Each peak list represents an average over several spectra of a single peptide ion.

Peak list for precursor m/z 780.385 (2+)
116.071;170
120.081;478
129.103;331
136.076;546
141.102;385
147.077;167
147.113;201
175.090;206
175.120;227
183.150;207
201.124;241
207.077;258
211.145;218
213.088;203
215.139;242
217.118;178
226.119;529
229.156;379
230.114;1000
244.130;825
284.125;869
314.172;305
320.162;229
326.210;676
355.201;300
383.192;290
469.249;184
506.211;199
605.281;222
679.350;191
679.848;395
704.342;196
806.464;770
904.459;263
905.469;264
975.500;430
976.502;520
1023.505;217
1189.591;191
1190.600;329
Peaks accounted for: 147.113 is y(1) +K; 506.211 is y(4) +DED; 605.281 is y(5) +V; 704.342 is y(6) +V; 904.459 is y(8) +SI; 975.500 is y(9) +A; 1189.591 is y(11) +DV; 679.350 is y(13)++ +PA; 129.103 is y(1)-H2O; 244.130 is y(2)-H2O; 175.090 is a(2); 284.125 is int. PAD; 314.172 is int. VVD; 383.192 is int. PADV; 905.469 is y(8) iso1; 976.502 is y(9) iso1
Sequences that fit:
* MAPADVASIVVDEDK, 99%
Modified residues: none
Elemental formula: C66H110N16O25S
Calculated mass: 1558.7549 Da
Bond coverage: 8 of 14
Taxon: Escherichia coli

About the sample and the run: The specimen is from Escherichia coli. MS/MS fragmentation: HCD.